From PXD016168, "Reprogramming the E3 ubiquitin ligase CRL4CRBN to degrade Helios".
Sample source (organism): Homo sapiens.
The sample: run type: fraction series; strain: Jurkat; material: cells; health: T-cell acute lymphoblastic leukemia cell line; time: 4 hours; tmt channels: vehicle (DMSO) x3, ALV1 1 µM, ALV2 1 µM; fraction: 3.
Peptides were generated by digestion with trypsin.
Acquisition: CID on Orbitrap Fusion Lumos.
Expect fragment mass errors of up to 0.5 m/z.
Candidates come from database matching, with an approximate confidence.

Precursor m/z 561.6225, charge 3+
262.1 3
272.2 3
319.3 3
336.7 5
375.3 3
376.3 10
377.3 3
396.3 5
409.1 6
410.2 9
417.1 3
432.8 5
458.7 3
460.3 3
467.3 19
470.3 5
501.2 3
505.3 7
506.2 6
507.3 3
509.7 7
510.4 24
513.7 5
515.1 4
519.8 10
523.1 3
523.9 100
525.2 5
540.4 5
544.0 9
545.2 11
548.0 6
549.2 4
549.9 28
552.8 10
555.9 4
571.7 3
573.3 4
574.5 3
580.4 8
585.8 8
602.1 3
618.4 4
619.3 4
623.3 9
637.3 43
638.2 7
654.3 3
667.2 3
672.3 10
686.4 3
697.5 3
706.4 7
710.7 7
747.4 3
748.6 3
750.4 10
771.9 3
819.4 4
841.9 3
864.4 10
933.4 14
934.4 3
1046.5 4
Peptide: (+229.16)-WQQFNILDSM(+15.99)R [99%]
Chemical formula: C72[13C]4H116N19[15N]O21S
Mass error: +0.4 ppm
Protein match: Rap guanine nucleotide exchange factor 1 (RAPGEF1, Q13905)
Measured neutral mass: 1681.846 Da
Order taken from the database: W1-Q3, L7-D8, S9-R11
Marked peaks:
409.1,y3
637.3,y5
750.4,y6
864.4,y7
432.8,y7 2+
672.3,b3
819.4,b4
410.2,b4 2+
933.4,b5
467.3,b5 2+
1046.5,b6
523.9,b6 2+
654.3,b3-H2O
638.2,y5 isotope
934.4,b5 isotope